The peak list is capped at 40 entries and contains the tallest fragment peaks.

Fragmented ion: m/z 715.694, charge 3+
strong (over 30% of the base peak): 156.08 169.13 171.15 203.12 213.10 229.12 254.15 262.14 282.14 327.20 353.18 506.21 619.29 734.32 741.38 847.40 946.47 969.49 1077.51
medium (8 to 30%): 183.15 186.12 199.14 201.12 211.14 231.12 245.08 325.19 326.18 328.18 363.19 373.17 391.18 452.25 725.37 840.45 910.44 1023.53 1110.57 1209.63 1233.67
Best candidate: VVQLGDEVEVMVLDIDEDK
Confidence: confident, 99%
Lower-ranked matches: none
Monoisotopic mass: 2144.0559 Da
Matched intensity: 53%
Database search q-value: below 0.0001
Order taken from the database: L4-E7, D18-K19
Explained peaks: a2 at 171.15 | b2 at 199.14 | internal-EV-CO at 201.12 | internal-VM-CO at 203.12 | internal-EV at 229.12 | internal-VM at 231.12 | internal-DE at 245.08 | y2 at 262.14 | b3 at 327.20 | internal-VEV at 328.18 | y3-H2O at 373.17 | y3 at 391.18 | y4 at 506.21 | y5 at 619.29 | y6 at 734.32 | b7 at 741.38 | b8 at 840.45 | y7 at 847.40 | y8 at 946.47 | b9 at 969.49 | y9 at 1077.51

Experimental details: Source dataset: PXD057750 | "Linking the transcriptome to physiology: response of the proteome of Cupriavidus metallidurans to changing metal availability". organism=Cupriavidus metallidurans CH34. Conditions of this sample: medium: Tris-buffered mineral salt medium with sodium gluconate. The protease used was trypsin. Instrument: Orbitrap Exploris 480 (fragmentation by HCD).